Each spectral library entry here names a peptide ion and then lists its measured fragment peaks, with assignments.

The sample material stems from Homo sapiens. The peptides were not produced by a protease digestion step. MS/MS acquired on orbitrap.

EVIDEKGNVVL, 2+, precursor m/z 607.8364
[84.046, 3] <imm. E-H2O>
[84.082, 12] <imm. K-NH3>
[86.097, 68] <imm. L/I>
[89.060, 3]
[101.061, 2]
[110.072, 4]
[120.081, 18]
[126.055, 1]
[127.906, 2]
[129.102, 13]
[132.102, 23] <y1>
[133.086, 4]
[134.457, 1]
[136.076, 10]
[138.055, 2]
[138.092, 2]
[144.019, 2]
[145.227, 3]
[166.085, 3]
[167.056, 2]
[182.081, 2]
[183.113, 16]
[187.108, 2]
[197.130, 2]
[201.124, 100] <a2>
[203.104, 7]
[203.470, 2]
[211.108, 14] <b2-H2O>
[215.140, 4]
[225.043, 2]
[229.119, 46] <b2>
[231.171, 19] <y2>
[239.095, 3]
[240.136, 2]
[245.076, 2] <int. DE>
[253.093, 2]
[271.139, 4] <int. GNV>
[296.199, 2]
[299.060, 2]
[324.191, 3] <b3-H2O>
[382.210, 4]
[399.235, 11] <int. KGNV>
[439.227, 3]
[493.242, 2]
[498.305, 3]
[500.280, 2]
[511.255, 2]
[528.278, 2]
[586.275, 2] <b5>
[615.310, 4]
[626.282, 10]
[643.303, 17]
[692.111, 2]
[697.346, 3] <b6-NH3>
[724.019, 3]
[725.359, 3]
[728.398, 4]
[742.374, 6]
[756.393, 21]
[758.434, 4]
[827.464, 3]
[855.453, 12] <y8-H2O>
[867.421, 32] <b8-H2O>
[873.463, 13] <y8>
[885.433, 16] <b8>
[939.492, 4]
[956.505, 3] <a9>
[966.498, 10] <b9-H2O>
[967.490, 13]
[984.499, 28] <b9>
[986.555, 12] <y9>
Confidence: 0.99

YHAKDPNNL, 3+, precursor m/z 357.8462
[84.045, 1]
[84.082, 4] <imm. K-NH3>
[84.357, 1]
[86.097, 100] <imm. L/I>
[87.056, 10] <imm. N>
[88.040, 4] <imm. D>
[91.058, 1]
[110.072, 11] <imm. H>
[115.087, 5]
[116.071, 1]
[129.103, 9]
[132.102, 12] <y1>
[136.076, 17] <imm. Y>
[155.118, 2]
[158.061, 1]
[166.062, 11]
[167.082, 2]
[183.113, 4]
[185.093, 2] <int. DP-CO>
[200.140, 2] <int. AK>
[209.106, 3]
[212.104, 11] <int. PN>
[213.087, 1] <int. DP>
[220.443, 1]
[228.114, 4]
[273.135, 12] <a2>
[284.104, 15]
[286.017, 2]
[297.157, 1]
[301.130, 47] <b2>
[309.120, 5]
[315.167, 6] <int. AKD>
[323.653, 2]
[325.214, 12]
[326.147, 5] <int. PNN>
[327.129, 3] <int. DPN>
[331.164, 3]
[360.031, 2]
[372.166, 12] <b3>
[377.182, 1]
[396.182, 1]
[402.194, 1]
[404.693, 2] <b7-H2O²⁺>
[405.183, 4] <b7-NH3²⁺>
[413.699, 2] <b7²⁺>
[424.149, 2]
[434.218, 2]
[441.176, 2] <int. DPNN>
[444.689, 1]
[452.228, 2] <int. HAKD>
[473.285, 1]
[483.726, 2]
[504.222, 1]
[526.267, 3]
[540.245, 1]
[552.251, 3]
[580.253, 2]
[597.282, 4] <b5-H2O>
[606.255, 2]
[615.289, 5] <b5>
[616.347, 1]
[623.281, 9]
[625.271, 3]
[640.307, 8]
[641.298, 6]
[649.284, 1]
[666.320, 1]
[667.284, 7]
[695.275, 4]
[712.318, 3]
[712.341, 2] <b6>
[760.340, 9]
[777.365, 9]
[809.320, 4]
[826.373, 3]
[906.374, 7]
[923.403, 11] <b8-NH3>
[940.426, 5] <b8>
[1071.525, 13] <precursor>
Confidence: 0.99

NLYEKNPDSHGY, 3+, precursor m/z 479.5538
[102.055, 13] <imm. E>
[110.072, 29] <imm. H>
[119.051, 3]
[120.081, 22]
[129.103, 95]
[130.087, 5]
[132.102, 3]
[133.061, 2]
[136.076, 77] <imm. Y>
[141.066, 9]
[141.102, 12]
[146.060, 2]
[147.113, 2]
[155.082, 3]
[155.118, 20]
[159.077, 56]
[165.055, 7]
[166.087, 10]
[173.093, 3]
[182.081, 15] <y1>
[183.113, 35]
[187.072, 27]
[193.097, 3]
[195.089, 3]
[200.140, 100] <a2>
[201.124, 6]
[208.109, 3]
[211.109, 4] <b2-NH3>
[213.088, 4]
[219.117, 8]
[225.099, 15]
[226.120, 6]
[228.134, 14] <b2>
[235.120, 2]
[239.104, 9] <y2>
[240.134, 18]
[243.143, 3]
[244.130, 2]
[249.159, 4]
[258.145, 3]
[261.156, 14]
[265.118, 18]
[274.132, 2]
[275.176, 3]
[285.007, 5]
[287.141, 13]
[292.140, 2]
[293.115, 7]
[300.128, 3]
[315.137, 2]
[329.152, 2]
[331.142, 9]
[331.180, 5]
[354.174, 2]
[357.144, 9]
[372.183, 3]
[375.178, 2]
[376.162, 12] <y3>
[391.197, 2] <b3>
[403.172, 3]
[409.184, 2]
[430.188, 2]
[437.176, 4] <int. PDSH>
[459.210, 7] <y8²⁺>
[460.194, 4]
[461.274, 3]
[463.193, 23] <y4>
[472.209, 2]
[477.219, 4]
[488.227, 4]
[494.199, 6] <int. PDSHG>
[512.208, 3]
[514.727, 3] <y9-H2O²⁺>
[518.226, 2]
[535.251, 15] <int. YEKN>
[537.800, 2]
[569.287, 3]
[578.222, 9] <y5>
[585.283, 3]
[588.254, 8]
[605.266, 14] <y10²⁺>
[608.254, 3]
[625.275, 3]
[642.300, 21]
[657.263, 3] <y6-H2O>
[675.273, 76] <y6>
[679.312, 3]
[736.319, 3]
[747.352, 2]
[753.336, 12]
[754.324, 4]
[771.334, 8]
[789.314, 26] <y7>
[792.315, 2]
[852.382, 2]
[870.404, 2]
[872.451, 9]
[917.411, 15] <y8>
[1046.456, 3] <y9>
[1436.649, 31] <precursor>
Confidence: 0.99